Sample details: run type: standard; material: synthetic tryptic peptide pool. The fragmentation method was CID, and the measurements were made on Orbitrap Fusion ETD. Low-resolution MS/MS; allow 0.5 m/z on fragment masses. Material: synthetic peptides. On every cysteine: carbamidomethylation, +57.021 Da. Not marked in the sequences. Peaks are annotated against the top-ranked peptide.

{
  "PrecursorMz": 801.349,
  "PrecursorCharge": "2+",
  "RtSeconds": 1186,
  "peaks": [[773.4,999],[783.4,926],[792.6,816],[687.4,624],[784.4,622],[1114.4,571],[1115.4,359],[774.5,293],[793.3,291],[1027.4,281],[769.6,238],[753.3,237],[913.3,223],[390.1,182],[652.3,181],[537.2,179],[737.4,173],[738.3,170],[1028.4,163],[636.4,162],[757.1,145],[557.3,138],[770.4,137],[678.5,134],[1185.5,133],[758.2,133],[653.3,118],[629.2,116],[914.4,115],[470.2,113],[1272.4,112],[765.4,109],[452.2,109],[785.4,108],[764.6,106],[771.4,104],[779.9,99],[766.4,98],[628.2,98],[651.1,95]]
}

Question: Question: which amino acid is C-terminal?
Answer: R, that is, arginine.

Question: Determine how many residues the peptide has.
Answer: It contains 14 residues.

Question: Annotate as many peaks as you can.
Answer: 390.1 y3, 470.2 b5-H2O, 537.2 y4, 557.3 b6-H2O, 652.3 y5, 687.4 y12++, 753.3 y6, 792.6 precursor-H2O++, 913.3 y7, 914.4 y7 iso1, 1027.4 y8, 1028.4 y8 iso1, 1114.4 y9, 1115.4 y9 iso1, 1185.5 y10, 1272.4 y11

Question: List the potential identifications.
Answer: EVTSASNCTDFQSR, probability 0.99

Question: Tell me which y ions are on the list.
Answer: y3, y4, y5, y6, y7, y8, y9, y10, y11 and y12.

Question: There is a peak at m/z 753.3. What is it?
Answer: The peak at m/z 753.3 is the ion y6, which here means the last 6 residues (TDFQSR), charge 1+.